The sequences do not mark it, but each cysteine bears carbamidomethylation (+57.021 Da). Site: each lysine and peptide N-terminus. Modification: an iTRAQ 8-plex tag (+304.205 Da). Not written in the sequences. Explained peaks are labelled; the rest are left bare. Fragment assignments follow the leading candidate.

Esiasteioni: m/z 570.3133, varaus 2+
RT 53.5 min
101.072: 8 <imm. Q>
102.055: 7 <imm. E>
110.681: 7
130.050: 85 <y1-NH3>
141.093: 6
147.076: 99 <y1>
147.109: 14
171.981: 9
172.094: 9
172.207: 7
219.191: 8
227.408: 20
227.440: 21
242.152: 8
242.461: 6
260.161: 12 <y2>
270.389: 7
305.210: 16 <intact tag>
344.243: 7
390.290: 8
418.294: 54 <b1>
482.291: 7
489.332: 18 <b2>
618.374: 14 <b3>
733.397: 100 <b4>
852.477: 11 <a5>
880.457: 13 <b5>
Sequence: LAEDFLQ
Confidence: secure
Modifications: only the fixed ones; Formula: C45[13C]7H82N11[15N]O16; Calculated mass: 1138.6177 Da; Matched intensity: 75%; Backbone bonds with an ion: 6 of 6; Taxon: Capra hircus; Measured neutral mass: 1138.612 Da; Order not shown by the fragments: none

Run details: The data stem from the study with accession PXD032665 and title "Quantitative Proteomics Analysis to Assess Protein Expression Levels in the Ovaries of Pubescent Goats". Sampled organism(s): Capra hircus. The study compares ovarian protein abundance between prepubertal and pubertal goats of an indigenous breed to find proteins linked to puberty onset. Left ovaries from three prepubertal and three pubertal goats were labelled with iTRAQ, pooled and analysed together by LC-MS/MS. Sample conditions: strain: Anhui white goat; material: ovary; itraq mix: prepubertal and pubertal ovaries. Protein cleavage by trypsin. The measurements were made on Q Exactive HF.